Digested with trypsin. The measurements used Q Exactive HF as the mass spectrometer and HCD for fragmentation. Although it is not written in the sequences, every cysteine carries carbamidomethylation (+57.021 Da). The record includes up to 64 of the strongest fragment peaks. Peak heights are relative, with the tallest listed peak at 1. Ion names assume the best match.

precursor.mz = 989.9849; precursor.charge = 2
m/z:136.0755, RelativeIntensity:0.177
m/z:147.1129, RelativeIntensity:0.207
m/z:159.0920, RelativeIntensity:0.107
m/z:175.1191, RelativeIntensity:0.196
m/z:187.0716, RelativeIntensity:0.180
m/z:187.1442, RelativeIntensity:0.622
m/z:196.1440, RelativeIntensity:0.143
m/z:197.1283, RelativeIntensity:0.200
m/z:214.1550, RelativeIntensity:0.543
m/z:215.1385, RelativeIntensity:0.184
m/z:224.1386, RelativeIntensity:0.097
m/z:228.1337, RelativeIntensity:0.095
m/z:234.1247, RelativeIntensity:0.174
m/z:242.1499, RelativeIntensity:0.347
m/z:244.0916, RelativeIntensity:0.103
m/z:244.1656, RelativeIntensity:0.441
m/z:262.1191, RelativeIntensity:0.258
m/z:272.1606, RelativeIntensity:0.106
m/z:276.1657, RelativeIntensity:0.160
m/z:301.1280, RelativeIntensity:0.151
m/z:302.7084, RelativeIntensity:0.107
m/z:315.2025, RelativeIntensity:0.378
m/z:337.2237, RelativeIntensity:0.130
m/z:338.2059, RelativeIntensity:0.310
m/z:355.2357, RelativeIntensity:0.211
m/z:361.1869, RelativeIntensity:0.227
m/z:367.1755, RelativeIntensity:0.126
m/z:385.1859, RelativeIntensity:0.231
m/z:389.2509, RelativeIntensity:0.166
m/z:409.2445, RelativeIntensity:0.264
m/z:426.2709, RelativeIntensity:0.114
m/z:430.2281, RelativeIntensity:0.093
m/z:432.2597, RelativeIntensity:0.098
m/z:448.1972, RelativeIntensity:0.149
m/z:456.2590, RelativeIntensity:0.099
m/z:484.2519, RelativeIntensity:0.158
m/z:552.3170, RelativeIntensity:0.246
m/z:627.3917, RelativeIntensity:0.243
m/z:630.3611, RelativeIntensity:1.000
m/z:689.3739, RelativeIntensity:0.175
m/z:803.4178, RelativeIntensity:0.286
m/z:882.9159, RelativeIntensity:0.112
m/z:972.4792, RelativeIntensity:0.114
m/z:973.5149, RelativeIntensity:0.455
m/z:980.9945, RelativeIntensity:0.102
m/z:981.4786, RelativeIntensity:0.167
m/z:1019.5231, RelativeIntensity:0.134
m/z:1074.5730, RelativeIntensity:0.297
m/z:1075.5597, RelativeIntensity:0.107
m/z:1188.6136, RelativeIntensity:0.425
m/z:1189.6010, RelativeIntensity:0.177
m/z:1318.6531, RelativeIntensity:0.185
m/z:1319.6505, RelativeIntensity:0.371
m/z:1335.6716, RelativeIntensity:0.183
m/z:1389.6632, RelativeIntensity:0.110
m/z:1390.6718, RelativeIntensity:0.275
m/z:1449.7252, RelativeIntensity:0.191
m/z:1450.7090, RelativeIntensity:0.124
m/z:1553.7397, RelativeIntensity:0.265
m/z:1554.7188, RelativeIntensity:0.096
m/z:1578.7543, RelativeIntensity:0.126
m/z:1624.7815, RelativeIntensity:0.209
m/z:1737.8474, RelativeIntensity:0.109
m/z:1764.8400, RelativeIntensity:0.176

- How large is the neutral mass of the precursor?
  In daltons, 1977.955, from (m/z − 1.00728) × 2.

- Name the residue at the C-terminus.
  It is arginine (R).

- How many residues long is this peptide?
  17 residues in total.

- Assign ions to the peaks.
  {"y1": 175.1191, "y2": 276.1657, "y3": 389.2509, "y4": 552.3170, "y5": 689.3739, "y6": 803.4178, "y8": 973.5149, "y9": 1074.5730, "y10": 1188.6136, "y11": 1335.6716, "y12": 1449.7252, "y13": 1578.7543, "y15": 1764.8400, "y15^2+": 882.9159, "b2": 215.1385, "b3": 272.1606, "y11-NH3": 1318.6531, "b2-H2O": 197.1283, "a2": 187.1442, "a3": 244.1656, "p-H2O^2+": 980.9945, "p-NH3^2+": 981.4786, "imm(Y)": 136.0755}

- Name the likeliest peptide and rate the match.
  * TIGEENFNTGINHYLTR (confidence 99%)